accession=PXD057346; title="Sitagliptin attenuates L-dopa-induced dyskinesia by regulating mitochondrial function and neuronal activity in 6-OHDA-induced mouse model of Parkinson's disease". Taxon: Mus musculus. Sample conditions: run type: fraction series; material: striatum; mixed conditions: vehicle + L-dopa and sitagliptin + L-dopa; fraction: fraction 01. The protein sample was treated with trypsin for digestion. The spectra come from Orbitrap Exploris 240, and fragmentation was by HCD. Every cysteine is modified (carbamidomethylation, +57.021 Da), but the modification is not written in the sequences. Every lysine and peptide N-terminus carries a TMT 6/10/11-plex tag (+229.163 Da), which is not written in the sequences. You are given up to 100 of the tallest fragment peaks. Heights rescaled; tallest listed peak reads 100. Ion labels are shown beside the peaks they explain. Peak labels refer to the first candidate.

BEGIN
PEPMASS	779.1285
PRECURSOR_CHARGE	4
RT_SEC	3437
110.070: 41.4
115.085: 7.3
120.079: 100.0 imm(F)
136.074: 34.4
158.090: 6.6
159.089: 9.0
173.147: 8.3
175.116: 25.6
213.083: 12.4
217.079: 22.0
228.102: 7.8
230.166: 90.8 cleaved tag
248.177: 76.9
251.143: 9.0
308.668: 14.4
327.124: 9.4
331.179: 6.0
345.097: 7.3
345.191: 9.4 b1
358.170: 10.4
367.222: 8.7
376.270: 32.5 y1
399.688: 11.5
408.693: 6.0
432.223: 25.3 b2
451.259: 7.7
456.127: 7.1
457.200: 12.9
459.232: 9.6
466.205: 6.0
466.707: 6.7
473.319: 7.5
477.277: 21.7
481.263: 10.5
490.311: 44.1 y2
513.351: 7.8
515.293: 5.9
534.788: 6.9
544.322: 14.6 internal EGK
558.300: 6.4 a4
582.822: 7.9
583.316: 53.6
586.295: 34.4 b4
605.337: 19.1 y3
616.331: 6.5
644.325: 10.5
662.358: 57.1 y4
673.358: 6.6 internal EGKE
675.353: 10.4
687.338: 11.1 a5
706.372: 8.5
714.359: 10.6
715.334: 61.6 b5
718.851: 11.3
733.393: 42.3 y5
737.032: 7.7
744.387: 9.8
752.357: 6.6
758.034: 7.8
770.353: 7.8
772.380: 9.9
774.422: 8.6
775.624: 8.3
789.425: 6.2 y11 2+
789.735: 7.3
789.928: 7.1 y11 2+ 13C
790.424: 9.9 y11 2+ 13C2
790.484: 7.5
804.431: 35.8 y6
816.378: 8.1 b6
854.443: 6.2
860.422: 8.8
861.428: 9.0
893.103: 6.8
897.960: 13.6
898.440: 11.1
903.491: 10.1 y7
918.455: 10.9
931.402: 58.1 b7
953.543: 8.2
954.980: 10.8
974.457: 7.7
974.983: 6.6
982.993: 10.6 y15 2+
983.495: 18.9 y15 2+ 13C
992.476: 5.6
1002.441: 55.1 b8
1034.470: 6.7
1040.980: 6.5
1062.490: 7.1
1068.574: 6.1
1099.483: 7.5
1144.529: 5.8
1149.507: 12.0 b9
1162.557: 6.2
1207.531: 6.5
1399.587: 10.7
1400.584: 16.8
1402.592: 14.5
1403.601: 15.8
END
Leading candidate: DSPGETDAFGNSEGKEMVAAGDNK
Certainty: 99%
Next best: none close
Modified residues: only the fixed ones
Chemical formula: C122[13C]12H212N31[15N]3O48S
Calculated mass: 3112.5228 Da
Mass error: -12.1 ppm
Matched intensity: 48%
Source protein: Glutaminase kidney isoform, mitochondrial (Gls, D3Z7P3)
Residues the ladder does not order: P3-G4, G10-E13, G14-M17